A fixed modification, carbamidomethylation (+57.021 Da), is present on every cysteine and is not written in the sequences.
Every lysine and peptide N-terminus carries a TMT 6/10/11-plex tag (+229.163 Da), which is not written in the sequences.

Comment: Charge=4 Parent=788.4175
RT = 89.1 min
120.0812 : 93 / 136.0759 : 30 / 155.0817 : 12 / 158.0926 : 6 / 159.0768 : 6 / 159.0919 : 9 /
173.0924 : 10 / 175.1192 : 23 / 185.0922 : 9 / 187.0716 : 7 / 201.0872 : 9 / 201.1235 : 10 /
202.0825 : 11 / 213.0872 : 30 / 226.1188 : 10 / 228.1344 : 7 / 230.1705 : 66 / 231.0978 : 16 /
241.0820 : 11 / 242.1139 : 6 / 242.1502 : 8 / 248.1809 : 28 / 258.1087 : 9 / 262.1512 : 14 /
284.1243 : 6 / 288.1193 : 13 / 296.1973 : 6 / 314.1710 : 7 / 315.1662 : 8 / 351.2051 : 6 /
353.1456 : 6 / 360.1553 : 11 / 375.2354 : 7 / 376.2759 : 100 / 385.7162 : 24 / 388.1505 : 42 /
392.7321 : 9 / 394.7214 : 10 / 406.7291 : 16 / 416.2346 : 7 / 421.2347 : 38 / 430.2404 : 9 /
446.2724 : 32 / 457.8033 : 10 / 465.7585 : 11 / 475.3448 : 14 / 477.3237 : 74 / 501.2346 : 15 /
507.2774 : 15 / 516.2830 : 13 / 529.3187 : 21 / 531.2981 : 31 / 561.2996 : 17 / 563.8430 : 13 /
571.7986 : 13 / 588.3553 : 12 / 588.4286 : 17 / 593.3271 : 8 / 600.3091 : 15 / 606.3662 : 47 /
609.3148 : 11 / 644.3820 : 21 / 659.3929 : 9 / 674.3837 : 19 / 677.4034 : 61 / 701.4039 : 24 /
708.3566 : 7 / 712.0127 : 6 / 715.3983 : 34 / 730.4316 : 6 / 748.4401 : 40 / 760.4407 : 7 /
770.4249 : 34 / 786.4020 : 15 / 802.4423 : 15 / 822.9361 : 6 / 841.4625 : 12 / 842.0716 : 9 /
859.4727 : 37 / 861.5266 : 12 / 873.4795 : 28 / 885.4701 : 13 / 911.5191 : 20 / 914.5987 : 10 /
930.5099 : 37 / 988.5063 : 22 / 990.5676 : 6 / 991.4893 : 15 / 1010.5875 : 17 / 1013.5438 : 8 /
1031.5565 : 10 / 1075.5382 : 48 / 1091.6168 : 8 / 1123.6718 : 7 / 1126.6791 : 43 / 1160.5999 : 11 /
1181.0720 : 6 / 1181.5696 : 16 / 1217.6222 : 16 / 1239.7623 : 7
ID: ATELGSAATEGLSNLQESATELAAETK - very high, 99%
Formula: C127[13C]8H226N32[15N]2O51 | Theoretical neutral mass: 3149.6345 Da | Cleavages seen: 16 of 26 | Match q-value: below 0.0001
Peaks accounted for: y(1) (376.2759), y(2) (477.3237), y(3) (606.3662), y(4) (677.4034), y(5) (748.4401), y(6) (861.5266), y(7) (990.5676), y(8) (1091.6168), b(3) (531.2981), b(4) (644.3820), b(5) (701.4039), b(7) (859.4727), b(8) (930.5099), b(9) (1031.5565), b(10) (1160.5999), b(11) (1217.6222), y(3)-H2O (588.3553), y(4)-H2O (659.3929), y(5)-H2O (730.4316), b(6)-H2O (770.4249), b(7)-H2O (841.4625), b(9)-H2O (1013.5438), internal TEG (288.1193), internal ELA (314.1710), internal LSN (315.1662), cleaved tag (230.1705)

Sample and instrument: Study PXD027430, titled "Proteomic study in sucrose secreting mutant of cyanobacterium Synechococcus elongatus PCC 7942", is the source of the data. The sample under study is from Synechococcus elongatus PCC 7942 = FACHB-805. Recorded for this sample: strain: PCC 7942. Cleaved with trypsin. Recorded on Q Exactive HF.